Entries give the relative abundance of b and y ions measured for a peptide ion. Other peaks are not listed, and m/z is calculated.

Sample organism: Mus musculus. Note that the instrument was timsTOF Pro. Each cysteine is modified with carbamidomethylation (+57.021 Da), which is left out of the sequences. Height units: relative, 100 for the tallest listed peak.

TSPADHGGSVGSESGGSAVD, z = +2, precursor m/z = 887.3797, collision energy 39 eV
[505.225,29] [y6]
[592.257,48] [y7]
[609.263,70] [b6]
[721.300,28] [y8]
[723.306,37] [b8]
[808.332,25] [y9]
[810.338,100] [b9]
[865.353,67] [y10]
[909.406,55] [b10]
[966.428,43] [b11]

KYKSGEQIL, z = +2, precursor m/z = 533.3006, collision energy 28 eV
[373.245,70] [y3]
[420.261,59] [b3]
[502.287,43] [y4]
[507.293,38] [b4]
[564.314,46] [b5]
[646.341,23] [y6]
[693.357,21] [b6]
[774.436,35] [y7]
[821.415,100] [b7]
[934.499,38] [b8]
[937.499,34] [y8]

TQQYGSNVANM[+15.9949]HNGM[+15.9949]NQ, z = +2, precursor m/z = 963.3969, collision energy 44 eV
[358.172,100] [b3]
[465.176,49] [y4]
[521.235,68] [b4]
[578.257,23] [b5]
[716.278,79] [y6]
[779.332,61] [b7]
[878.400,84] [b8]
[949.437,53] [b9]
[977.356,31] [y8]
[1048.393,57] [y9]
[1063.480,12] [b10]

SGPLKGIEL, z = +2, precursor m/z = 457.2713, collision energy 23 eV
[355.198,18] [b4]
[374.229,18] [y3]
[431.250,15] [y4]
[483.293,11] [b5]
[540.314,24] [b6]
[559.345,33] [y5]
[653.398,89] [b7]
[672.429,37] [y6]
[769.482,46] [y7]
[782.441,100] [b8]
[826.503,15] [y8]

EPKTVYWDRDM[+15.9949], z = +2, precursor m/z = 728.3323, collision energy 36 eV
[355.198,91] [b3]
[437.181,44] [y3]
[552.208,100] [y4]
[555.314,77] [b5]
[718.377,13] [b6]
[738.288,69] [y5]
[901.351,57] [y6]
[1000.419,48] [y7]
[1101.467,47] [y8]

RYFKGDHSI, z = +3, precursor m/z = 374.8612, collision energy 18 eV
[298.171,33] [b4 2+]
[320.172,25] [b2]
[326.682,30] [b5 2+]
[328.672,48] [y6 2+]
[356.193,23] [y3]
[384.195,33] [b6 2+]
[452.725,100] [b7 2+]
[467.240,95] [b3]
[471.220,32] [y4]
[496.241,86] [b8 2+]
[528.241,89] [y5]
[595.335,19] [b4]
[656.336,43] [y6]
[767.383,26] [b6]
[803.405,12] [y7]
[904.442,4] [b7]
[966.468,9] [y8]

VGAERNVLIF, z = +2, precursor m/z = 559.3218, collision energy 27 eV
[357.177,25] [b4]
[392.254,28] [y3]
[513.278,34] [b5]
[627.321,20] [b6]
[726.389,33] [b7]
[761.467,12] [y6]
[839.473,100] [b8]
[890.509,22] [y7]
[952.557,26] [b9]
[961.547,32] [y8]
[1018.568,19] [y9]

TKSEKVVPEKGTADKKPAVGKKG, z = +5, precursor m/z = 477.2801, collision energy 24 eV
[328.708,90] [y7 2+]
[386.732,58] [b7 2+]
[456.803,88] [y9 2+]
[574.320,55] [b5]
[600.359,83] [y12 2+]
[656.409,84] [y7]
[673.388,10] [b6]
[772.456,73] [b7]
[784.504,50] [y8]
[799.941,29] [b15 2+]
[805.965,91] [y16 2+]
[912.599,100] [y9]